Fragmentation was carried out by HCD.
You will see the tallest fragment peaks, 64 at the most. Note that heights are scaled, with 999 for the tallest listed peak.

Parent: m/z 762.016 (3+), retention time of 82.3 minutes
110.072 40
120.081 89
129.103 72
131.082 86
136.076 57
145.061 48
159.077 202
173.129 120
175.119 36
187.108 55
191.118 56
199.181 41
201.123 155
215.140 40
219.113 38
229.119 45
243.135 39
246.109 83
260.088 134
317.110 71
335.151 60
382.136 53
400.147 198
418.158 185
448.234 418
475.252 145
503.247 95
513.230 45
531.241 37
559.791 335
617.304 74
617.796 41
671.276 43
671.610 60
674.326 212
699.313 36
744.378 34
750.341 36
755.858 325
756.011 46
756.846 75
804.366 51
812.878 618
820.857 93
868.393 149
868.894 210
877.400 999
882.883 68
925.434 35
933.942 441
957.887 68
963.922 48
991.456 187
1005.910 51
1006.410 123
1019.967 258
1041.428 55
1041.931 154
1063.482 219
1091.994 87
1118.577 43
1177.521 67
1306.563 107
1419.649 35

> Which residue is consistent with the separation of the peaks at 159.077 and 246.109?
Subtraction gives 87.032, which matches the residue mass of serine (S) (87.032).

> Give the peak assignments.
131.08 (a2), 136.08 (immonium Y), 145.06 (GS internal), 159.08 (b2), 201.12 (DI-CO internal), 215.14 (IE-CO internal), 229.12 (DI internal), 243.14 (IE internal), 246.11 (b3), 260.09 (SGD internal), 317.11 (GSGD internal), 400.15 (b5-H2O), 418.16 (b5), 448.23 (y3), 503.25 (a6), 513.23 (b6-H2O), 531.24 (b6), 559.79 (y9 2+), 617.30 (y10 2+), 674.33 (y11 2+), 755.86 (y12 2+), 756.01 (precursor-H2O 3+), 804.37 (y13-NH3 2+), 812.88 (y13 2+), 868.39 (y14-H2O 2+), 868.89 (y14-NH3 2+), 877.40 (y14 2+), 925.43 (y15-NH3 2+), 933.94 (y15 2+), 991.46 (y16 2+), 1019.97 (y17 2+), 1063.48 (y18 2+), 1091.99 (y19 2+), 1118.58 (y9)

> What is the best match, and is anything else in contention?
1. TGSGDIENYNDATQVRDC[Carbamidomethyl]RL, probability 99%

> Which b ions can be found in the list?
b2, b3, b5 and b6.

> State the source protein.
Pancreatic alpha-amylase (AMY2A, P04746), residues 158 to 177; the same sequence is also encoded elsewhere (other genes: 4).

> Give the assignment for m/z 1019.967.
The signal at m/z 1019.967 corresponds to y17 2+, namely the last 17 residues (GDIENYNDATQVRDCRL), charge 2+.

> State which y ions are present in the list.
y3, y9, y10, y11, y12, y13, y14, y15, y16, y17, y18 and y19.